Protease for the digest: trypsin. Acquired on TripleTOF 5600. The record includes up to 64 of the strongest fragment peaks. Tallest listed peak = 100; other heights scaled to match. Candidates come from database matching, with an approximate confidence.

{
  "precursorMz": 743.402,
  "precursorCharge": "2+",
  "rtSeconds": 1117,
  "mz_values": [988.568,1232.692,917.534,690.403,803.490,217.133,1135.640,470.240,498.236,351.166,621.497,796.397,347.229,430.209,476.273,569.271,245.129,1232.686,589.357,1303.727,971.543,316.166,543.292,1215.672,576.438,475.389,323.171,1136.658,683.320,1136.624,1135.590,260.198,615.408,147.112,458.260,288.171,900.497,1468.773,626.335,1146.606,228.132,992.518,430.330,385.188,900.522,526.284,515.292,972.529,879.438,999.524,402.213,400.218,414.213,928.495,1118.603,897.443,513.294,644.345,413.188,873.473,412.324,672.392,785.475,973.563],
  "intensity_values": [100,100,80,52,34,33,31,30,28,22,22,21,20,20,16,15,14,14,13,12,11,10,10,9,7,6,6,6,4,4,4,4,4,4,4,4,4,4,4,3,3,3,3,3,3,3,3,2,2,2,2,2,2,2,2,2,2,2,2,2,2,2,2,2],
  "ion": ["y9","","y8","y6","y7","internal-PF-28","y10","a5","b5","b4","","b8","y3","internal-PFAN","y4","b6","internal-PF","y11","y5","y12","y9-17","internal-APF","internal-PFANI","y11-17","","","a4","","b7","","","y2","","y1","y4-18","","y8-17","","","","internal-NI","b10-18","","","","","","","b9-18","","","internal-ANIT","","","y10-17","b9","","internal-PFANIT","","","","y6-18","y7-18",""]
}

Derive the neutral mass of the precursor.
1484.789 Da, from (m/z − 1.00728) × 2.

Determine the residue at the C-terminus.
Lysine, symbol K.

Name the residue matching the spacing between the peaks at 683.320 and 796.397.
A residue mass of 113.084, that of leucine or isoleucine (L/I), matches the observed gap of 113.077.

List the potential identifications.
(-17.03)-QAAPFANITLESLK
Chance of being right: 99%

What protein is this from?
Sugar ABC transporter substrate-binding protein (YA0595_06975, A0AAW4DXH0), residues 358 to 371.

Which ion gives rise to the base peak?
The peak at m/z 988.568 is assigned to y9, which represents the last 9 residues (ANITLESLK), charge 1+.

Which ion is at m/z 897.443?
Assignment for m/z 897.443: b9, i.e. the first 9 residues (QAAPFANIT), charge 1+.

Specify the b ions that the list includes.
b4, b5, b6, b7, b8 and b9.